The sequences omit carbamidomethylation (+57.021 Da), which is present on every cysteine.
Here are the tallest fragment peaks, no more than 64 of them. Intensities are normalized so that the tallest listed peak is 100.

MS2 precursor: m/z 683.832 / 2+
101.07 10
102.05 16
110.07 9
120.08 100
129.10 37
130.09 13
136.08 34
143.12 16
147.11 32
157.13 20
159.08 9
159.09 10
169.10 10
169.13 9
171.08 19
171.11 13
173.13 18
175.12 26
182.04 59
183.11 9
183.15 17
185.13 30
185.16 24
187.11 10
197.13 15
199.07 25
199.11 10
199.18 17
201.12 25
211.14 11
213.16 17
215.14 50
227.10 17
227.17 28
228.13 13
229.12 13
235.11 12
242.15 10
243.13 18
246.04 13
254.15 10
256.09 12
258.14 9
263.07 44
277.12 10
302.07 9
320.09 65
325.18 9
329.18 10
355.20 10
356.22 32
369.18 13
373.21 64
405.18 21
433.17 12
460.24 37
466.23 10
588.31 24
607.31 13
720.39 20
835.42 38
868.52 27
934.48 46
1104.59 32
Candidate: DM[+15.9949]GLVDLFSPEK
How sure: secure
Matched intensity: 47% | Backbone bonds with an ion: 9 of 11 | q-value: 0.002 | Protein: Antithrombin-III (SERPINC1, P01008) | Specificity: one end was not made by the enzyme | Stretches of unproven order: D1-M2, P10-E11
Fragment matches: F immonium = 120.08; b3 = 320.09; y3 = 373.21; y8 = 934.48; b2 = 263.07; y7 = 835.42; y1-H2O = 129.10; y4 = 460.24; y10 = 1104.59; y1 = 147.11; b2-CH4SO = 199.07; a4 = 405.18; y6 = 720.39; E immonium = 102.05; b4-CH4SO = 369.18; y5 = 607.31; y1-NH3 = 130.09; b3-CH4SO = 256.09; b4 = 433.17; y3-H2O = 355.20; y2-H2O = 258.14

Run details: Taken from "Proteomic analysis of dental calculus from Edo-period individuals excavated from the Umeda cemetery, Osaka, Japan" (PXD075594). Derived from Homo sapiens. Sample conditions: material: dental calculus (archaeological). Cleavage enzyme: trypsin. Precursors were fragmented using HCD; instrument: Q Exactive Plus.